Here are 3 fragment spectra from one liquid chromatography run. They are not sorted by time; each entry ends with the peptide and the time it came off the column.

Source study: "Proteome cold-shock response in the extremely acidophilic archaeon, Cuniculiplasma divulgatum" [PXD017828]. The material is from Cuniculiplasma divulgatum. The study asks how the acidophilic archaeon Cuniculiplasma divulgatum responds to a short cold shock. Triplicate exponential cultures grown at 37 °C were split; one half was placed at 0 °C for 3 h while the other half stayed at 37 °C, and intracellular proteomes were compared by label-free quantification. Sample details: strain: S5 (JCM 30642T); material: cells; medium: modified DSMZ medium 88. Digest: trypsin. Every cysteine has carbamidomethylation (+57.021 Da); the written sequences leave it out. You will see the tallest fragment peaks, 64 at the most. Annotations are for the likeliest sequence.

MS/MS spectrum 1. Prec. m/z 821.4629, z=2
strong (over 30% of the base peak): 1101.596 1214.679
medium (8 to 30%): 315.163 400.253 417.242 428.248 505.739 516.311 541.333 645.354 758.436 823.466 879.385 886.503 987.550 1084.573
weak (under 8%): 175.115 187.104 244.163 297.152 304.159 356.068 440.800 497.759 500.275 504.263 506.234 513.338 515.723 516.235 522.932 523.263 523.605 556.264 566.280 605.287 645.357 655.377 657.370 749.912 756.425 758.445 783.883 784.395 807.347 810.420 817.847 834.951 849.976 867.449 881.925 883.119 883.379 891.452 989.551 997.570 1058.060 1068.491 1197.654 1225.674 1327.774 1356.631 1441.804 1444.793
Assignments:
ion	m/z
y(1)	175.12
y(2)	304.16
y(3)	417.24
y(4)	516.31
y(5)	645.36
y(6)	758.45
y(7)	886.50
y(8)	987.55
y(9)	1101.60
y(10)	1214.68
y(11)	1327.77
y(12)	1441.80
b(3)	315.16
b(4)	428.25
b(5)	541.33
b(6)	655.38
b(7)	756.43
b(9)	997.57
b(11)	1225.67
y(9)-NH3	1084.57
y(10)-NH3	1197.65
b(3)-H2O	297.15
b(8)-NH3	867.45
a(4)	400.25
a(5)	513.34
Possible peptides:
1. ISNLLNTQIEVLER (confidence 99%)
Eluted at 65.3 min

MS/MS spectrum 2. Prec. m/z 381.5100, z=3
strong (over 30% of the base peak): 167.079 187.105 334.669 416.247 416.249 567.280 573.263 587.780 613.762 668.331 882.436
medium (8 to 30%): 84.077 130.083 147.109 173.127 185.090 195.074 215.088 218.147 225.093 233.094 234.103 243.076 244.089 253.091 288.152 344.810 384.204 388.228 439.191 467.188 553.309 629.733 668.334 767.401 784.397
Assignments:
ion	m/z
y(2)	218.15
y(4)	416.25
y(5)	553.31
y(6)	668.33
y(6)++	334.67
y(7)	767.40
y(7)++	384.20
y(8)	882.44
b(2)-H2O	243.08
a(2)	233.09
internal DVDH	467.19
Possible peptides:
1. EMDVDHPTAK (confidence 99%)
Eluted at 36.2 min

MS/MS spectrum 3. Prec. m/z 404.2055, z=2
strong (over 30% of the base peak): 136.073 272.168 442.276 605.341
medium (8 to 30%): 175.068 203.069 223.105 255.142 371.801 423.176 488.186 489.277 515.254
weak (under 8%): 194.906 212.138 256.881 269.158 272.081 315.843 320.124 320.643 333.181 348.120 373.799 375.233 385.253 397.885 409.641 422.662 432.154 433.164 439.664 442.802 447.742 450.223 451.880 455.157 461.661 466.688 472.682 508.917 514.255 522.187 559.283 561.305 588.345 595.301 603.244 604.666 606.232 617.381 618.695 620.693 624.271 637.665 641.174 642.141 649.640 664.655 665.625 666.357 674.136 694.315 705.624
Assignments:
ion	m/z
y(2)	272.17
y(3)	385.25
y(4)	442.28
y(5)	605.34
b(2)	203.07
y(2)-NH3	255.14
b(3)-H2O	348.12
Possible peptides:
1. DSYGIPR (confidence 95%)
Eluted at 41.0 min